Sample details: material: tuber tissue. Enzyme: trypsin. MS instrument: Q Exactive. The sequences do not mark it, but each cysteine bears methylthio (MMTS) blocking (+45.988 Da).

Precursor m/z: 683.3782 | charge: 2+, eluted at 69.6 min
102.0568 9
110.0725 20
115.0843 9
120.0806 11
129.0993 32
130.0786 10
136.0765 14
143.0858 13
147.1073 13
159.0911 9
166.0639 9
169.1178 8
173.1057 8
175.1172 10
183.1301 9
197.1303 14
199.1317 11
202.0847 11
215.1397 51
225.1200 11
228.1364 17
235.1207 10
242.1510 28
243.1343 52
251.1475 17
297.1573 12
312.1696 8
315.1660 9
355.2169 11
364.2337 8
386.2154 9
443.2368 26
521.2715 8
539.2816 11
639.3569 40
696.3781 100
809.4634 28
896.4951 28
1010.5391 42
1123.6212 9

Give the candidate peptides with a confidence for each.
ELINSLGPVGGPGR
Confidence: 99%

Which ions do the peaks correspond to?
102.0568 a1
175.1172 y1
197.1303 int. PV
215.1397 a2
228.1364 int. IN
243.1343 b2
297.1573 int. INS-18
312.1696 y3-17
315.1660 int. INS
386.2154 y4
443.2368 y5
539.2816 b5-18
639.3569 y7
696.3781 y8
809.4634 y9
896.4951 y10
1010.5391 y11
1123.6212 y12